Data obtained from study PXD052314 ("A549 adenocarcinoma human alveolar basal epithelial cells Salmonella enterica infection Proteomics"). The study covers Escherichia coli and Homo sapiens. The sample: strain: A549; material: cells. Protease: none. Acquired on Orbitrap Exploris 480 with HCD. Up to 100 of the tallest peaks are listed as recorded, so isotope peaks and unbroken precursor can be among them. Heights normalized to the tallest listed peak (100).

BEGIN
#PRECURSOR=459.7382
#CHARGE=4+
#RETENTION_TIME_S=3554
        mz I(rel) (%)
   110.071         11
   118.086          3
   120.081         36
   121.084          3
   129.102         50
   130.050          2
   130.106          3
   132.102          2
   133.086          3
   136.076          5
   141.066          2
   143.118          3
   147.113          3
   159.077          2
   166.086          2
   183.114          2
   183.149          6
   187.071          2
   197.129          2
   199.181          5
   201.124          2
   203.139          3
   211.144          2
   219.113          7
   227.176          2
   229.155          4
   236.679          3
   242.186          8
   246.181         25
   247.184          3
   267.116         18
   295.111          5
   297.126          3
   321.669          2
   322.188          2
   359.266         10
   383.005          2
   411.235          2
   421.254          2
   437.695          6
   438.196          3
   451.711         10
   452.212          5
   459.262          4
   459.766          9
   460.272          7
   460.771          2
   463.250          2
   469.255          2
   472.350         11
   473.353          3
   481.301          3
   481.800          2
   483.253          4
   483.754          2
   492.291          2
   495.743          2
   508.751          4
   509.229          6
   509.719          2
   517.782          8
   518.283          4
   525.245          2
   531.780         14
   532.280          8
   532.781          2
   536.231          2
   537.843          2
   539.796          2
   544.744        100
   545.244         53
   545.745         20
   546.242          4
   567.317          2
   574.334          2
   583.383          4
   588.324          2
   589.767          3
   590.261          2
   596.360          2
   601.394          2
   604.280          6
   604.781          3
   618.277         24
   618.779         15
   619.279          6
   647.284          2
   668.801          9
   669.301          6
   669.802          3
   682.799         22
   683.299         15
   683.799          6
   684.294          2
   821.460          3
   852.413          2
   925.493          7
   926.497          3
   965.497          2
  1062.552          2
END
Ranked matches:
1. ADMERRDVDFELIKV | firm
Modifications: none
Formula: C79H130N22O26S
Error: -0.6 ppm
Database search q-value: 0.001
Organism: Homo sapiens
Measured neutral mass: 1834.924 Da
Fragment ions: 118.086 is y1, 120.081 is immonium F, 121.084 is immonium F M+1, 159.077 is a2, 187.071 is b2, 199.181 is int LI-CO, 227.176 is int LI, 229.155 is y2-NH3, 236.679 is y4++, 242.186 is int IK, 246.181 is y2, 247.184 is y2 M+1, 359.266 is y3, 437.695 is b7++, 438.196 is b7++ M+1, 472.350 is y4, 473.353 is y4 M+1, 536.231 is b9-NH3++, 544.744 is b9++, 545.244 is b9++ M+1, 545.745 is b9++ M+2, 546.242 is b9++ M+3, 583.383 is y5-H2O, 601.394 is y5, 618.277 is b10++, 618.779 is b10++ M+1, 619.279 is b10++ M+2, 682.799 is b11++, 683.299 is b11++ M+1, 683.799 is b11++ M+2